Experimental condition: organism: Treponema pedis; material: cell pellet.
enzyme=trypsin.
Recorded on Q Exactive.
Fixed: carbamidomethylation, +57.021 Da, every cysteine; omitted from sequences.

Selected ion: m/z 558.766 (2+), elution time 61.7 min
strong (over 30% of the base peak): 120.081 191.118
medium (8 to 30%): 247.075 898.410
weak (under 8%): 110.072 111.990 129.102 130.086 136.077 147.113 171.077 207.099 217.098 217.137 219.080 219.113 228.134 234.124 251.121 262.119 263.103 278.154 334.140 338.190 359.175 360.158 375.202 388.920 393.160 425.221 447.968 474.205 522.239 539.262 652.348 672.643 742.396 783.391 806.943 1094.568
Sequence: AFDMLNFMK, 99%
PTMs: none | Chemical formula: C51H77N11O13S2 | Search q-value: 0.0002 | Protein: ABC transporter ATP-binding protein (TPE_0536, S5ZKD2) | Location: 111-119 | Stretches of unproven order: A1-F2
Fragment assignments: 147.113 y1; 278.154 y2; 425.221 y3; 539.262 y4; 652.348 y5; 783.391 y6; 898.410 y7; 219.113 b2; 334.140 b3; 129.102 y1-H2O; 130.086 y1-NH3; 522.239 y4-NH3; 191.118 a2; 219.080 int DM-CO; 228.134 int LN; 234.124 int NF-CO; 247.075 int DM; 262.119 int NF; 263.103 int FD; 359.175 int MLN; 360.158 int DML; 375.202 int LNF; 393.160 int NFM; 474.205 int DMLN; 120.081 immonium F